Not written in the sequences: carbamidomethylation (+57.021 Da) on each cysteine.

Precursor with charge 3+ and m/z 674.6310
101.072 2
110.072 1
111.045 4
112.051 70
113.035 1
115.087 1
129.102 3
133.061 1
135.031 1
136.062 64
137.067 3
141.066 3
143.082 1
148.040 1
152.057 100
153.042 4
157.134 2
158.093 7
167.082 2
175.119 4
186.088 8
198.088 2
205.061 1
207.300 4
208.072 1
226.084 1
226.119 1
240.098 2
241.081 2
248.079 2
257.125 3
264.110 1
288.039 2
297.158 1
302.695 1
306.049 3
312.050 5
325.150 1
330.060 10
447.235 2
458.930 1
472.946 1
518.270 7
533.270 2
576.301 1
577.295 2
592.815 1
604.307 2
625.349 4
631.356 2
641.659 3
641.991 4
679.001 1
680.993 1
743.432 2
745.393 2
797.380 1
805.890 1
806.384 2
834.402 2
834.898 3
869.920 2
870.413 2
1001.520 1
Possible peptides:
- NAAGPGDRS[+79.9663]DAGQNIASNAR | high, 90%
Monoisotopic mass: 2020.8712 Da | Precursor mass error: -0.0 ppm | Bonds covered: 8 of 19 | Species: Neurospora crassa
Peaks accounted for:
b2: 186.088
y5: 518.270
a2: 158.093
y1: 175.119
y17-H3PO4++ isotope: 834.898
b3: 257.125
y4: 447.235
y17-H3PO4++: 834.402
imm Q: 101.072
y18-H3PO4++: 869.920
y6: 631.356
y7: 745.393
b3-NH3: 240.098
y16-H3PO4++: 805.890
y10: 1001.520

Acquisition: Derived from Neurospora crassa. Conditions of this sample: strain: FGSC 2489; genotype: wild type; medium: Vogel's salts, pre-grown on 2% sucrose; treatment: D-galacturonic acid + L-rhamnose; dose: 1 mM each; time: 2 minute; extract: IMAC phosphopeptide enrichment. Digest: trypsin. The experiment used Q Exactive as its mass spectrometer.